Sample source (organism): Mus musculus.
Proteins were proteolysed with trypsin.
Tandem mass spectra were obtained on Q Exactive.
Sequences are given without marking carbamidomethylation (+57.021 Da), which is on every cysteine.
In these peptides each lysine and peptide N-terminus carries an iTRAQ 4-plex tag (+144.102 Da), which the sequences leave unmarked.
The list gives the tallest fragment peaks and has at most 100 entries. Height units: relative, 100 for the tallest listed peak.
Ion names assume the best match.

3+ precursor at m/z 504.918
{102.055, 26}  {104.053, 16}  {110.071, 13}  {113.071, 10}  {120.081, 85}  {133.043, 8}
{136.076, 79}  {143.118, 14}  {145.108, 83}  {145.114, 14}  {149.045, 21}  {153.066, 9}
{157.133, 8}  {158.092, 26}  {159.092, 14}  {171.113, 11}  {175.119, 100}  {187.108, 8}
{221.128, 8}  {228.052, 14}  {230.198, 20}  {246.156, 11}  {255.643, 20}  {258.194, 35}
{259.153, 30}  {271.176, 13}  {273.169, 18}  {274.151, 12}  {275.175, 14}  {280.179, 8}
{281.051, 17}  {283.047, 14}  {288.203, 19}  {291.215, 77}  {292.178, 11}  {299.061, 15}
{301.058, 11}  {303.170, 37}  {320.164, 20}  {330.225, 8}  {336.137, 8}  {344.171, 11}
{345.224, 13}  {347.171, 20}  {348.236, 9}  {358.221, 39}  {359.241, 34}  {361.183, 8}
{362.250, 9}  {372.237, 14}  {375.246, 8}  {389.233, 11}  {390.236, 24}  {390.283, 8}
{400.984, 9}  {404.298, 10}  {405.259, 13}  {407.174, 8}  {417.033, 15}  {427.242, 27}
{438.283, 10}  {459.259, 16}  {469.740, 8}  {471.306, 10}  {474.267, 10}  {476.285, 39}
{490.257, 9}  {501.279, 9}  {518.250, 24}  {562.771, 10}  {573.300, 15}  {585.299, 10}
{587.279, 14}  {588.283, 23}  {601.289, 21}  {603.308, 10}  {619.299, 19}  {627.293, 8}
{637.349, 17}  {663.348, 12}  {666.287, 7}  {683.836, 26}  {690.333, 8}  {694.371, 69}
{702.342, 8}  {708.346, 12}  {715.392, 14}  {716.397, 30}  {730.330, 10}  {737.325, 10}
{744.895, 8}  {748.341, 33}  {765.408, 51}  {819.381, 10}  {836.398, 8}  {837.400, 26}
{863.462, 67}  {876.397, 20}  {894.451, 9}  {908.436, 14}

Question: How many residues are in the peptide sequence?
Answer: Residues: 12.

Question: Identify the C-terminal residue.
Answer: Arginine, i.e. R.

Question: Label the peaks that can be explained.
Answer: {"102.055": "E immonium", "104.053": "M immonium", "120.081": "F immonium", "133.043": "C(cam) immonium", "145.108": "tag ion", "158.092": "y1-NH3", "175.119": "y1", "259.153": "b1", "271.176": "y2-NH3", "288.203": "y2", "330.225": "a2", "336.137": "int. GMF", "358.221": "b2", "359.241": "y3", "407.174": "int. AGMF", "490.257": "a3", "518.250": "b3", "601.289": "b4-H2O", "619.299": "b4", "637.349": "y5", "694.371": "y6", "730.330": "b5-H2O", "748.341": "b5", "765.408": "y7", "819.381": "b6", "876.397": "b7", "894.451": "y8"}

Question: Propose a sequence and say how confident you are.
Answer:
#1 NVCTEAGMFAIR 99%

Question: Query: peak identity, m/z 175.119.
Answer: The peak at m/z 175.119 comes from y1, that is, the last residue (R), charge 1+.

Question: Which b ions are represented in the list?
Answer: b1, b2, b3, b4, b5, b6 and b7.